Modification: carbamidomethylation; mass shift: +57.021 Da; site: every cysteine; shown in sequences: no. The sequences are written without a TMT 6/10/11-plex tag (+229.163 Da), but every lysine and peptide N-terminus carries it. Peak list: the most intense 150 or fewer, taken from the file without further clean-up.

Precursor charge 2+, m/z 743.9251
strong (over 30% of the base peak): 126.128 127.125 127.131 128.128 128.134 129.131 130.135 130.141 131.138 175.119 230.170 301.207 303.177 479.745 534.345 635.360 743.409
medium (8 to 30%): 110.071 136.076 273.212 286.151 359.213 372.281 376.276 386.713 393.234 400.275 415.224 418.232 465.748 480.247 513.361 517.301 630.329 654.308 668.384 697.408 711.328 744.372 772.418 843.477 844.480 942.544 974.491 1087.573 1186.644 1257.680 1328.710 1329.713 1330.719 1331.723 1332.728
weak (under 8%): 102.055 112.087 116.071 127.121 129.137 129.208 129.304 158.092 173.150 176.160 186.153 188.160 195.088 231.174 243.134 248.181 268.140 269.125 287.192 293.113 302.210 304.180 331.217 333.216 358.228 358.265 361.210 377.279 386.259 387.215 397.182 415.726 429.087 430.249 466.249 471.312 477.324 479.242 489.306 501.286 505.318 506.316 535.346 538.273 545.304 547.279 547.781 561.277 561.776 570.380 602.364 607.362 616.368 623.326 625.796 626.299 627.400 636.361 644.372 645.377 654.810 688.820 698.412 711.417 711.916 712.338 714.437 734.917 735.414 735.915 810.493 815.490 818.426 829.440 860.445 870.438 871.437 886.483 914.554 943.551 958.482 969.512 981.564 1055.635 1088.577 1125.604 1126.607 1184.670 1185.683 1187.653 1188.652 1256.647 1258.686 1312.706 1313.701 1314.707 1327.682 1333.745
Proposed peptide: AVLNSEVLEQR
Chance of being right: 99%
Runners-up: none
Mass error: +0.2 ppm
Bonds covered: 10 of 10
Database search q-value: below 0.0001
Taxon: Rattus norvegicus
Precursor neutral mass: 1485.836 Da
Assigned peaks:
175.119 → y1 +R
303.177 → y2 +Q
545.304 → y4 +LE
644.372 → y5 +V
860.445 → y7 +SE
974.491 → y8 +N
1087.573 → y9 +L
1186.644 → y10 +V
301.207 → b1 +A
400.275 → b2 +V
513.361 → b3 +L
627.400 → b4 +N
714.437 → b5 +S
843.477 → b6 +E
942.544 → b7 +V
1055.635 → b8 +L
1184.670 → b9 +E
158.092 → y1-NH3
286.151 → y2-NH3
697.408 → b5-NH3
273.212 → a1
372.281 → a2
914.554 → a7
734.917 → precursor-H2O++
735.414 → precursor-NH3++
102.055 → immonium E
112.087 → immonium R-NH3
230.170 → intact tag
126.128 → reporter ion
127.121 → reporter ion
127.125 → reporter ion
127.131 → reporter ion
128.128 → reporter ion
128.134 → reporter ion
129.131 → reporter ion
129.137 → reporter ion
130.135 → reporter ion
130.141 → reporter ion
131.138 → reporter ion
231.174 → intact tag isotope
302.210 → b1 isotope
304.180 → y2 isotope
645.377 → y5 isotope
698.412 → b5-NH3 isotope
735.915 → precursor-NH3++ isotope
844.480 → b6 isotope
943.551 → b7 isotope
1088.577 → y9 isotope
1185.683 → b9 isotope
1187.653 → y10 isotope
1188.652 → y10 2nd isotope

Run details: Sample from Rattus norvegicus. Experimental condition: strain: INS-1E; material: cell lysate; medium: Krebs-Ringer bicarbonate HEPES buffer; multiplexed conditions: high glucose 16.7 mM and low glucose 2.5 mM at 5, 30 and 60 min. The peptides come from proteins digested with trypsin. Analysis was carried out on LTQ Orbitrap Elite.